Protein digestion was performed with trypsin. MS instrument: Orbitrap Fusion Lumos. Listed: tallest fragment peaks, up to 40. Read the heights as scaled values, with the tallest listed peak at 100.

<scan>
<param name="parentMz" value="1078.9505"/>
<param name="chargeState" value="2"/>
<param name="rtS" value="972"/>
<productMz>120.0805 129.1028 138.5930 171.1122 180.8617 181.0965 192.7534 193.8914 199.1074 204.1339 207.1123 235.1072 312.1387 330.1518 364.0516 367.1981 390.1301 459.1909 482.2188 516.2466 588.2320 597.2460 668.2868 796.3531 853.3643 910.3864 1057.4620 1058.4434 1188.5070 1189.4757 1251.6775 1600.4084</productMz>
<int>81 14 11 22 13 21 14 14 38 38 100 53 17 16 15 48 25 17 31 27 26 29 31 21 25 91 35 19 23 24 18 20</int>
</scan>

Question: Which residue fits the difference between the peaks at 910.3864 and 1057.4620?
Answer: Subtraction gives 147.0756, which matches the residue mass of phenylalanine (F) (147.0684).

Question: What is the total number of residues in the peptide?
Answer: It has 20 residues.

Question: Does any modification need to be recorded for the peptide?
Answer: No, there is none to report.

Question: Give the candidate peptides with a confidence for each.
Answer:
- SFFPTMEEMFGGGAADDYGK, 0.99

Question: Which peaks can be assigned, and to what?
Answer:
y2	204.13
y3	367.20
y4	482.22
y5	597.25
y6	668.29
y8	796.35
y9	853.36
y10	910.39
y11	1057.46
y12	1188.51
b2	235.11
y1-H2O	129.10
a2	207.11
PT-CO internal	171.11
PT-H2O internal	181.10
PT internal	199.11
MEE internal	390.13
PTME internal	459.19
PTMEE internal	588.23
imm F	120.08

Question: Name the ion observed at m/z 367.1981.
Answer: What appears at m/z 367.1981 is y3, namely the last 3 residues (YGK), charge 1+.

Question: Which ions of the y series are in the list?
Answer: y2, y3, y4, y5, y6, y8, y9, y10, y11 and y12.